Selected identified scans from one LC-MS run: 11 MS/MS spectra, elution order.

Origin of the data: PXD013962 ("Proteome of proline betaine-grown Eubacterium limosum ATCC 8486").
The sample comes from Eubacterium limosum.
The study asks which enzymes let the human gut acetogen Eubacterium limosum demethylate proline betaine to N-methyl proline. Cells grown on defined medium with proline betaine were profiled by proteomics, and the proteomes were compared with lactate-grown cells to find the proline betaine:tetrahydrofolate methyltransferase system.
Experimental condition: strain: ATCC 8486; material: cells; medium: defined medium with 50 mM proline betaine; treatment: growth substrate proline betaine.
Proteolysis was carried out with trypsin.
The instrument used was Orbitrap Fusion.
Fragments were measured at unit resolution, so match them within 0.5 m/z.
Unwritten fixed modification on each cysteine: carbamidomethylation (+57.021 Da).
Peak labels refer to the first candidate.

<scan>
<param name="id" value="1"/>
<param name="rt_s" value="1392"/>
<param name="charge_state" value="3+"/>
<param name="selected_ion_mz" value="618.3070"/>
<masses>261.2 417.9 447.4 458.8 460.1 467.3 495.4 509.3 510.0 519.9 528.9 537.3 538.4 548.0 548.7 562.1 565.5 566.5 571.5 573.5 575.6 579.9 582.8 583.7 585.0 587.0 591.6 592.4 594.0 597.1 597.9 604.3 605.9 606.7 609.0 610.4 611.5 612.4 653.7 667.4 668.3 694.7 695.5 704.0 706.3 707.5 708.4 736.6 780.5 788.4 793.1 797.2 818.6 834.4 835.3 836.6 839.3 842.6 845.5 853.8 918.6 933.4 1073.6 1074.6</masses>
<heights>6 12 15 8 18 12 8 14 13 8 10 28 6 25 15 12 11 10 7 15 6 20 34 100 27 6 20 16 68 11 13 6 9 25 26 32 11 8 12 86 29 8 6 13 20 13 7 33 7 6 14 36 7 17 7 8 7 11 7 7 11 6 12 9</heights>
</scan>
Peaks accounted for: 261.2 (b2) | 447.4 (y5) | 537.3 (b10++) | 585.0 (b11-H2O++) | 594.0 (b11++) | 610.4 (y6) | 611.5 (y6 isotope) | 667.4 (y7) | 668.3 (y7 isotope) | 704.0 (b13++) | 780.5 (y8) | 797.2 (y16++) | 818.6 (b16++) | 1073.6 (b10) | 1074.6 (b10 isotope)
Possible peptides:
  FIAAHETTSDLGYSAAAK	highly likely, 90%

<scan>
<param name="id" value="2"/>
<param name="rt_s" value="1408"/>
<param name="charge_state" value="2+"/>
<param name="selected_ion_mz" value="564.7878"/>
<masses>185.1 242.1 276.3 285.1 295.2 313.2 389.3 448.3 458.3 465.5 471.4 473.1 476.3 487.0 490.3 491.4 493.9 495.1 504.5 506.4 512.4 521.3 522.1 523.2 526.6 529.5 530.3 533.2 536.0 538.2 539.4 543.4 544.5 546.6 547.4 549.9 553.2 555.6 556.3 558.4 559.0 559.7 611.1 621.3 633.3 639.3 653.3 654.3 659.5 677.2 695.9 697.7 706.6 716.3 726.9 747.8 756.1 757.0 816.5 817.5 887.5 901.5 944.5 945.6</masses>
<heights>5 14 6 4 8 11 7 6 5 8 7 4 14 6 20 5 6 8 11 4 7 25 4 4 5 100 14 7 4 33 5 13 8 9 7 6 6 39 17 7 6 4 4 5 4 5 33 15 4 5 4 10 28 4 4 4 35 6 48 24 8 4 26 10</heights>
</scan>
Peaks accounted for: 185.1 (b2) | 242.1 (b3) | 276.3 (y2) | 285.1 (a4) | 295.2 (b4-H2O) | 313.2 (b4) | 389.3 (y3) | 448.3 (a5) | 458.3 (b5-H2O) | 476.3 (b5) | 490.3 (y4) | 491.4 (y4 isotope) | 521.3 (y9++) | 555.6 (precursor-H2O++) | 621.3 (b6-H2O) | 639.3 (b6) | 653.3 (y5) | 654.3 (y5 isotope) | 816.5 (y6) | 817.5 (y6 isotope) | 887.5 (y7) | 944.5 (y8) | 945.6 (y8 isotope)
Possible peptides:
  SPGAYYTLTR	almost certain, 99%

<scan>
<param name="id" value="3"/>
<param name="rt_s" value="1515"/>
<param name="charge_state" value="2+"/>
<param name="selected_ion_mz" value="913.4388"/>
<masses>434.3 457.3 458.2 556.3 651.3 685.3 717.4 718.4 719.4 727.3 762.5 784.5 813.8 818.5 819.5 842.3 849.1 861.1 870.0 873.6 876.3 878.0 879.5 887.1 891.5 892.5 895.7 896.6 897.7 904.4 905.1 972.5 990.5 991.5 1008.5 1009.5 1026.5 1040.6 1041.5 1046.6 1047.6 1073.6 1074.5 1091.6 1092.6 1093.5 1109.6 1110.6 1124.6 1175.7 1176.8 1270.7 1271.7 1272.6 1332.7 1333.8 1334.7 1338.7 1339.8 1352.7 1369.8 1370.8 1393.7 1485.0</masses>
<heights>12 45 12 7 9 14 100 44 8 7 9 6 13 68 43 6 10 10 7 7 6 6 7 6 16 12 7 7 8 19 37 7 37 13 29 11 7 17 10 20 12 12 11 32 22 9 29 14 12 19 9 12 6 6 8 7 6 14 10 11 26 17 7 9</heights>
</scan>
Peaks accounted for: 434.3 (y4) | 651.3 (b6) | 717.4 (y7) | 718.4 (y7 isotope) | 762.5 (b7-H2O) | 818.5 (y8) | 819.5 (y8 isotope) | 891.5 (b8-H2O) | 904.4 (precursor-H2O++) | 990.5 (b9-H2O) | 991.5 (b9-H2O isotope) | 1008.5 (b9) | 1009.5 (b9 isotope) | 1046.6 (y10) | 1047.6 (y10 isotope) | 1091.6 (b10-H2O) | 1092.6 (b10-H2O isotope) | 1109.6 (b10) | 1110.6 (b10 isotope) | 1175.7 (y11) | 1176.8 (y11 isotope) | 1338.7 (y12) | 1339.8 (y12 isotope)
Possible peptides:
  TVSEAYEEVTPSVATDK	highly likely, 90%

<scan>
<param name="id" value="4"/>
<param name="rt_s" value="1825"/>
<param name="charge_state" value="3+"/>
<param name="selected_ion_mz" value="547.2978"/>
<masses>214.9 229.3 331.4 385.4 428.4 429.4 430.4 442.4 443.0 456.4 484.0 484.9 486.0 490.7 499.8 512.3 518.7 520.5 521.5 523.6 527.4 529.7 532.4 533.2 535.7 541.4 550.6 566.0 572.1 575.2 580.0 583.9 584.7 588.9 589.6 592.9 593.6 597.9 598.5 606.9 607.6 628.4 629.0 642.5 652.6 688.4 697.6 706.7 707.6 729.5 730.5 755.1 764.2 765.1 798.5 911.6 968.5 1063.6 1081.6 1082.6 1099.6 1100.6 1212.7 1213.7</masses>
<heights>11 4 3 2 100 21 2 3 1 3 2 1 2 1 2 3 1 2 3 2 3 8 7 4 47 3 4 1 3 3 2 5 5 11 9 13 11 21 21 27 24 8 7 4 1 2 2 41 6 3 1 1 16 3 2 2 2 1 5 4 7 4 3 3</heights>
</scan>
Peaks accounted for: 214.9 (y4++) | 229.3 (b2) | 331.4 (y3) | 428.4 (y4) | 429.4 (y4 isotope) | 456.4 (b8++) | 499.8 (b9++) | 550.6 (b10++) | 572.1 (y10++) | 597.9 (b11-H2O++) | 606.9 (b11++) | 628.4 (y11++) | 642.5 (y6) | 706.7 (y13++) | 729.5 (y7) | 730.5 (y7 isotope) | 764.2 (y14++) | 911.6 (b8) | 1081.6 (b10-H2O) | 1082.6 (b10-H2O isotope) | 1099.6 (b10) | 1100.6 (b10 isotope) | 1212.7 (b11) | 1213.7 (b11 isotope)
Possible peptides:
  IDGVLHEFSTIPGVR	almost certain, 99%

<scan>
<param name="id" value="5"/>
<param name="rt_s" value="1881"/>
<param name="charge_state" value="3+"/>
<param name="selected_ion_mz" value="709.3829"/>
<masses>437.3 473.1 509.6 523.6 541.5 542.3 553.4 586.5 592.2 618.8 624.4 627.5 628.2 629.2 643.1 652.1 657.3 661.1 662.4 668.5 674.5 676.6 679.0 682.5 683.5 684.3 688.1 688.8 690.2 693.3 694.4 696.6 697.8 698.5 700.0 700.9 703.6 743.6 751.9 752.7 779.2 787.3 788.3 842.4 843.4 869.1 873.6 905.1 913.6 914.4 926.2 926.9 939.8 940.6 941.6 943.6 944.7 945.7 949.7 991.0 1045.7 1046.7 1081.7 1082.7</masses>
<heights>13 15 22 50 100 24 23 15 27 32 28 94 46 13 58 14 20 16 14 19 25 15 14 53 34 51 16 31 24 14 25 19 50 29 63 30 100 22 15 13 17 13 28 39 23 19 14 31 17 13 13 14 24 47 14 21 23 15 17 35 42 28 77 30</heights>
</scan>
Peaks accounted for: 437.3 (b8++) | 473.1 (b9++) | 523.6 (b10++) | 541.5 (y11++) | 553.4 (y5) | 592.2 (y12++) | 624.4 (y6) | 627.5 (y13++) | 643.1 (b13++) | 684.3 (y14++) | 694.4 (y7-NH3) | 842.4 (y8) | 843.4 (y8 isotope) | 869.1 (b17++) | 873.6 (b8) | 913.6 (y9) | 944.7 (b9) | 945.7 (b9 isotope) | 991.0 (b20++) | 1045.7 (b10) | 1046.7 (b10 isotope) | 1081.7 (y11) | 1082.7 (y11 isotope)
Possible peptides:
  KYNLIAGIATPAAMSAYAATK	almost certain, 99%

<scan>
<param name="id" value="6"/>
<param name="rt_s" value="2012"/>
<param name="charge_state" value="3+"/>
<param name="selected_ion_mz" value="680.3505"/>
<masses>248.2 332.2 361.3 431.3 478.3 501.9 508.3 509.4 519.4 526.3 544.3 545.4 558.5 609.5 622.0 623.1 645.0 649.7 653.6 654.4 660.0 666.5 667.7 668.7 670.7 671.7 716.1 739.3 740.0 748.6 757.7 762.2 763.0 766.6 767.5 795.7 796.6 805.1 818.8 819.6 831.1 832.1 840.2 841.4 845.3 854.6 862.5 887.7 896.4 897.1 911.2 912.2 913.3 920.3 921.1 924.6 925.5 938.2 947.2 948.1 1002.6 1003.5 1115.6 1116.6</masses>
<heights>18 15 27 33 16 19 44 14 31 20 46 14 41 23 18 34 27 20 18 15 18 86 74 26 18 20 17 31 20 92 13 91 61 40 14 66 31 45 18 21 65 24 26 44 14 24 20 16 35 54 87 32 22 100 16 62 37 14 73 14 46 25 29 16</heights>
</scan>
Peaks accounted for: 248.2 (y2) | 332.2 (b3) | 361.3 (y3) | 431.3 (b4) | 501.9 (b11++) | 508.3 (y4) | 509.4 (y4 isotope) | 519.4 (y9++) | 526.3 (b5-H2O) | 544.3 (b5) | 545.4 (b5 isotope) | 558.5 (b12++) | 609.5 (y5) | 623.1 (b13++) | 666.5 (y6) | 716.1 (b15++) | 748.6 (y15++) | 757.7 (b16-H2O++) | 766.6 (b16++) | 795.7 (y7) | 796.6 (y7 isotope) | 805.1 (y16++) | 831.1 (b17-H2O++) | 840.2 (b17++) | 854.6 (y17++) | 887.7 (b18-H2O++) | 896.4 (b18++) | 920.3 (y18++) | 924.6 (y8) | 925.5 (y8 isotope) | 938.2 (b19-H2O++) | 947.2 (b19++) | 1002.6 (b11) | 1003.5 (b11 isotope) | 1115.6 (b12) | 1116.6 (b12 isotope)
Possible peptides:
  TVMVIGSGDAAIEEGTFLTK	almost certain, 99%

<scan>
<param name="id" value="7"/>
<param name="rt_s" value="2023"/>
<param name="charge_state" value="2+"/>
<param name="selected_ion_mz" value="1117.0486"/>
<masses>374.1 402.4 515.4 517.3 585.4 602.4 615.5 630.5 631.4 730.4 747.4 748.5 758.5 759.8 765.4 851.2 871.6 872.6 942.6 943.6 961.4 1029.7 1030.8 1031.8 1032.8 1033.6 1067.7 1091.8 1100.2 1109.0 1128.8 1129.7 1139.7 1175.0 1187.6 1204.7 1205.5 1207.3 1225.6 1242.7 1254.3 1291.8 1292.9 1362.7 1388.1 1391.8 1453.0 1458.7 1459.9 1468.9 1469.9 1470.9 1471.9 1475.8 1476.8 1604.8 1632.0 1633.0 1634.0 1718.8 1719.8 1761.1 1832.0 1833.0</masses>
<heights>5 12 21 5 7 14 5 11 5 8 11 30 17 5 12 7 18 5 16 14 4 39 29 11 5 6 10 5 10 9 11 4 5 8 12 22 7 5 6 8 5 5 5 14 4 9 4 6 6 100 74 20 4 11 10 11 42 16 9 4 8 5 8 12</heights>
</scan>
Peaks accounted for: 402.4 (y4) | 515.4 (y5 or y10++) | 585.4 (b6-NH3) | 602.4 (b6) | 630.5 (y6) | 631.4 (y6 isotope) | 747.4 (b7-H2O) | 748.5 (b7-NH3) | 758.5 (y7) | 765.4 (b7) | 871.6 (y8) | 872.6 (y8 isotope) | 942.6 (y9) | 1029.7 (y10) | 1030.8 (y10 isotope) | 1067.7 (y20++) | 1128.8 (y11) | 1129.7 (y11 isotope) | 1187.6 (b11-NH3) | 1204.7 (b11) | 1205.5 (b11 isotope) | 1242.7 (y12) | 1291.8 (b12) | 1362.7 (b13) | 1458.7 (b14-NH3) | 1459.9 (b14-NH3 isotope) | 1468.9 (y14) | 1469.9 (y14 isotope) | 1475.8 (b14) | 1476.8 (b14 isotope) | 1632.0 (y15) | 1633.0 (y15 isotope) | 1718.8 (b16) | 1761.1 (y16) | 1832.0 (b17)
Possible peptides:
  VAGMNEYPENVSALQDLGIGR	almost certain, 99%

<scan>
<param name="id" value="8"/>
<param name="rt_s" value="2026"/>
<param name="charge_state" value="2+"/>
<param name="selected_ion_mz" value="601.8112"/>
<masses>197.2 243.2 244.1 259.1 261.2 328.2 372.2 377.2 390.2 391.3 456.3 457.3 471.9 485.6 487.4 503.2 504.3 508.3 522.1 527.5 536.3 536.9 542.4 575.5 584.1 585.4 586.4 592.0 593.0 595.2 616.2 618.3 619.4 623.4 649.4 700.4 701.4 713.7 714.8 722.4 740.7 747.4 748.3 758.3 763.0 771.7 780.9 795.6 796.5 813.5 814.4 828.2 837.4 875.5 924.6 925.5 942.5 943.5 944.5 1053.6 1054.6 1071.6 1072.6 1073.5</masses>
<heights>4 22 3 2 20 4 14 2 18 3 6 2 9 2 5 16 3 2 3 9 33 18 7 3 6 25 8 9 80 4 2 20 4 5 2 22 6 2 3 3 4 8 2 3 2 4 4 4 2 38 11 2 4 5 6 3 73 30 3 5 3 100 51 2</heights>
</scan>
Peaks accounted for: 243.2 (y2-H2O) | 261.2 (y2) | 328.2 (b3) | 372.2 (y3-H2O) | 390.2 (y3) | 391.3 (y3 isotope) | 456.3 (b4) | 457.3 (b4 isotope) | 503.2 (y4) | 504.3 (y4 isotope) | 585.4 (b5) | 586.4 (b5 isotope) | 593.0 (precursor-H2O++) | 618.3 (y5) | 619.4 (y5 isotope) | 700.4 (b6) | 701.4 (b6 isotope) | 747.4 (y6) | 748.3 (y6 isotope) | 795.6 (b7-H2O) | 813.5 (b7) | 814.4 (b7 isotope) | 875.5 (y7) | 924.6 (b8-H2O) | 942.5 (b8) | 943.5 (b8 isotope) | 1053.6 (b9-H2O) | 1071.6 (b9) | 1072.6 (b9 isotope)
Possible peptides:
  LLTQEDLEEL	almost certain, 99%

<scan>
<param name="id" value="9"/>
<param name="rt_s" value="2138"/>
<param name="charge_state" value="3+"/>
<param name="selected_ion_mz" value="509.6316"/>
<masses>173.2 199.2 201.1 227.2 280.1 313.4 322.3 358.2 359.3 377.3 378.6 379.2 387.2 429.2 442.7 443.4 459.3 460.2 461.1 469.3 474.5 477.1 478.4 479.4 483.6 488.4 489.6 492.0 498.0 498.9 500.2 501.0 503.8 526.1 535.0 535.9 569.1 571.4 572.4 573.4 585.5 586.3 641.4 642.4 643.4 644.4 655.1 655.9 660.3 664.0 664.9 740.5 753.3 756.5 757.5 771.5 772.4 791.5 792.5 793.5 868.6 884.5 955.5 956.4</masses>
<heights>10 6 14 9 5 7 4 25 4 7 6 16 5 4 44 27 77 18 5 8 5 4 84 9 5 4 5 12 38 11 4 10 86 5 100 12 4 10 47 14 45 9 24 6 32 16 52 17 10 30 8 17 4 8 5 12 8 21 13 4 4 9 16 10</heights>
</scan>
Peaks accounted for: 173.2 (a2) | 201.1 (b2) | 322.3 (y6++) | 358.2 (y3) | 359.3 (y3 isotope) | 377.3 (b8-H2O++) | 387.2 (b4) | 442.7 (b9++) | 459.3 (y4) | 460.2 (y4 isotope) | 469.3 (b10-H2O++) | 478.4 (b10++) | 503.8 (precursor-H2O+++) | 535.0 (b11++) | 572.4 (y5) | 573.4 (y5 isotope) | 585.5 (b12++) | 643.4 (y6) | 644.4 (y6 isotope) | 655.1 (y13-H2O++) | 664.0 (y13++) | 756.5 (y7) | 771.5 (b8) | 884.5 (b9) | 955.5 (b10) | 956.4 (b10 isotope)
Possible peptides:
  SLGEALSILALTPNK	almost certain, 99%

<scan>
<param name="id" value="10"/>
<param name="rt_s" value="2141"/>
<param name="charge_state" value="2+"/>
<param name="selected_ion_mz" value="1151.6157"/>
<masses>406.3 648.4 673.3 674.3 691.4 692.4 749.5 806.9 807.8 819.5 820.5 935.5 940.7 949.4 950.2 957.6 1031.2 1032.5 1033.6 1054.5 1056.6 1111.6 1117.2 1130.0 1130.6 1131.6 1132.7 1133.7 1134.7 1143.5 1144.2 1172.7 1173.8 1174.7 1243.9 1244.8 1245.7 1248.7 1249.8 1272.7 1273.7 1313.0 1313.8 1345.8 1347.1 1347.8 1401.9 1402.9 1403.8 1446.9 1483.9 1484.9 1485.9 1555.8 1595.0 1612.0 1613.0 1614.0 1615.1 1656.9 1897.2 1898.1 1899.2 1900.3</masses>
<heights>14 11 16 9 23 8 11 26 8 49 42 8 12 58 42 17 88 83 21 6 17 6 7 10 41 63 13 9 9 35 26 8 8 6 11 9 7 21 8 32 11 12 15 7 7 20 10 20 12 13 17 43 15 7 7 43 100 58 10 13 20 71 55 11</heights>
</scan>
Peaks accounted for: 406.3 (b3) | 673.3 (b6-H2O) | 691.4 (b6) | 692.4 (b6 isotope) | 806.9 (y15++) | 819.5 (y7) | 949.4 (y18++) | 1033.6 (y9) | 1130.6 (y10) | 1143.5 (precursor-NH3++) | 1172.7 (b11) | 1243.9 (y11) | 1244.8 (y11 isotope) | 1401.9 (y13) | 1483.9 (b14) | 1595.0 (y15-NH3) | 1612.0 (y15) | 1897.2 (y18)
Possible peptides:
  NKYPGMPIGTLPVDSIFSPIR	highly likely, 90%

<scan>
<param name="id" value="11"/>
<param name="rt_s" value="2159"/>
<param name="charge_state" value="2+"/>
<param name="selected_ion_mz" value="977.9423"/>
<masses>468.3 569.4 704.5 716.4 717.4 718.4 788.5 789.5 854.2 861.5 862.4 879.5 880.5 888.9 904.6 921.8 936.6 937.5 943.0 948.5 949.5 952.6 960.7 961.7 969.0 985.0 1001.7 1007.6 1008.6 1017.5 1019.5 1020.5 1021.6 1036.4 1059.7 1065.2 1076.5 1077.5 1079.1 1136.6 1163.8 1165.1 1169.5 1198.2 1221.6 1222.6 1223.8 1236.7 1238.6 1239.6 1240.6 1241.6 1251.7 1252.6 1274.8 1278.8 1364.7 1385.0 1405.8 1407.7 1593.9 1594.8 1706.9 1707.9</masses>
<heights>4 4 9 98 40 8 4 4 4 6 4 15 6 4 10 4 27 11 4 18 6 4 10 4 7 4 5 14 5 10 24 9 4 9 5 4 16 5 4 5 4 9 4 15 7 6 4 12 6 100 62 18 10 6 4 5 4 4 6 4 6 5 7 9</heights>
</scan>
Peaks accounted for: 704.5 (b6) | 716.4 (y7) | 717.4 (y7 isotope) | 861.5 (y8-H2O) | 862.4 (y8-H2O isotope) | 879.5 (y8) | 880.5 (y8 isotope) | 936.6 (y9) | 937.5 (y9 isotope) | 948.5 (b8) | 949.5 (b8 isotope) | 969.0 (precursor-H2O++) | 1007.6 (y10) | 1008.6 (y10 isotope) | 1019.5 (b9) | 1020.5 (b9 isotope) | 1076.5 (b10) | 1077.5 (b10 isotope) | 1136.6 (y11) | 1221.6 (b11-H2O) | 1222.6 (b11-H2O isotope) | 1239.6 (b11) | 1240.6 (b11 isotope) | 1251.7 (y12) | 1252.6 (y12 isotope) | 1364.7 (y13) | 1407.7 (b13) | 1593.9 (b15) | 1594.8 (b15 isotope) | 1706.9 (b16)
Possible peptides:
  MLCDALDEAGYPASVITE	almost certain, 99%